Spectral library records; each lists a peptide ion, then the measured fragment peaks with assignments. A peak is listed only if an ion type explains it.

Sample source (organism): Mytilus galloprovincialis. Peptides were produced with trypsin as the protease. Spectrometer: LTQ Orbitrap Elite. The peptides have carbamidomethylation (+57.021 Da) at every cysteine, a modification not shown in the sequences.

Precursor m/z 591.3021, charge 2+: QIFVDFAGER
101.07;53 "a1"
102.05;56 "Imm-E"
120.08;1000 "Imm-F"
129.07;310 "int. AG"
158.09;101 "y1-17"
175.12;240 "y1"
187.07;67 "int. GE"
214.15;636 "a2"
219.15;218 "int. FV-28"
224.14;125 "b2-18"
235.11;143 "int. DF-28"
247.14;70 "int. FV"
258.11;41 "int. AGE"
263.10;119 "int. DF"
344.16;68 "y3-17"
362.17;172 "int. FVD"
371.21;45 "b3-18"
415.19;81 "y4-17"
432.22;91 "y4"
562.26;88 "y5-17"
579.29;496 "y5"
694.32;346 "y6"
793.38;166 "y7"
940.45;411 "y8"
Confidence: high, 99%

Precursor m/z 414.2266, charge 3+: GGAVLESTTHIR
102.05;180 "Imm-E"
110.07;1000 "Imm-H"
186.09;159 "b3"
288.20;154 "y2"
425.26;117 "y3"
526.31;137 "y4"
627.36;265 "y5"
714.39;686 "y6"
843.43;523 "y7"
Confidence: high, 99%

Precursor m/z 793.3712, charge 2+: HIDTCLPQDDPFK
110.07;1000 "Imm-H"
120.08;131 "Imm-F"
129.10;126 "y1-18"
130.09;146 "y1-17"
133.04;115 "Imm-C(cam)"
147.11;154 "y1"
223.16;760 "a2"
251.15;284 "b2"
294.18;220 "y2"
341.14;102 "int. PQD"
348.17;92 "b3-18"
366.18;93 "b3"
391.23;327 "y3"
456.17;281 "int. PQDD"
506.26;66 "y4"
599.26;55 "a5"
609.24;61 "b5-18"
627.26;172 "b5"
712.34;70 "a6"
740.34;84 "b6"
846.40;99 "y7"
Confidence: high, 99%

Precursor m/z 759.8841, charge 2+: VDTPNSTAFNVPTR
120.08;155 "Imm-F"
175.12;209 "y1"
187.11;195 "a2"
215.10;215 "b2"
356.19;283 "y3-17"
373.22;352 "y3"
586.33;217 "y5"
733.40;298 "y6"
804.44;469 "y7"
905.49;415 "y8"
992.51;422 "y9"
1106.56;1000 "y10"
1203.61;412 "y11"
Confidence: high, 99%

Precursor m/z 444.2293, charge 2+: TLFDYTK
120.08;247 "Imm-F"
129.10;138 "y1-18"
130.09;88 "y1-17"
136.08;443 "Imm-Y"
147.11;165 "y1"
187.14;1000 "a2"
215.14;56 "b2"
230.15;59 "y2-18"
235.11;119 "int. FD-28"
237.12;54 "int. YT-28"
248.16;284 "y2"
251.10;176 "int. DY-28"
263.10;206 "int. FD"
265.12;30 "int. YT"
279.10;59 "int. DY"
376.19;38 "int. LFD"
380.14;28 "int. DYT"
411.22;112 "y3"
526.25;95 "y4"
673.32;79 "y5"
Confidence: fairly high, 95%

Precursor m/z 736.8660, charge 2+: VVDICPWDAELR
133.04;278 "Imm-C(cam)"
159.09;263 "Imm-W"
171.15;739 "a2"
175.12;472 "y1"
199.14;775 "b2"
288.20;420 "y2"
314.17;1000 "b3"
488.28;894 "y4"
886.45;798 "y7"
1046.47;614 "y8"
Confidence: high, 99%